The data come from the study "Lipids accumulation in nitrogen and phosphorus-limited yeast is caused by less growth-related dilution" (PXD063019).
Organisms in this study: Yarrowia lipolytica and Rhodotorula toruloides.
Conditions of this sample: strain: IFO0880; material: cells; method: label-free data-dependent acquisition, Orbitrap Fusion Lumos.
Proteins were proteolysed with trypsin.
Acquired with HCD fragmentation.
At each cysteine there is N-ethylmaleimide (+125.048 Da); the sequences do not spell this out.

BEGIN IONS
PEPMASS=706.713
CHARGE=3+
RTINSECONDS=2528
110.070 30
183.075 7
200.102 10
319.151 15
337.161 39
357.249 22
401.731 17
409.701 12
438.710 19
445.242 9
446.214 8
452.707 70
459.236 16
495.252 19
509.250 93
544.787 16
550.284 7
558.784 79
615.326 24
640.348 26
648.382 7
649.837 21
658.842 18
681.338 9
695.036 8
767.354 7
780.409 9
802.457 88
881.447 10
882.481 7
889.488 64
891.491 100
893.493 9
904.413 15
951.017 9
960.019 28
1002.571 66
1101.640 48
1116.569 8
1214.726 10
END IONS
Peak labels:
357.249  y3
648.382  y6
802.457  y8
401.731  y8^2
889.488  y9
1002.571  y10
1101.640  y11
1214.726  y12
891.491  y17^2
960.019  y18^2
640.348  y18^3
200.102  b2
337.161  b3
767.354  b7
904.413  b8
452.707  b8^2
509.250  b9^2
1116.569  b10
558.784  b10^2
615.326  b11^2
658.842  b12^2
881.447  b17^2
882.481  y17-18^2
951.017  y18-18^2
183.075  b2-17
319.151  b3-18
649.837  b12-18^2
446.214  int. PGPGH
681.338  int. PTMTHL
110.070  Imm-H
Proposed sequence: AQHPTMTHLVISPGPGHPLK
Estimated probability: 99%
Formula: C95H152N28O25S
Intensity explained: 89%
Cleavages seen: 10 of 19
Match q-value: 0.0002
Observed mass: 2117.117 Da
Order not fixed by the main ion series: A1-Q2, P4-T7, P13-G14, P15-H17, P18-K20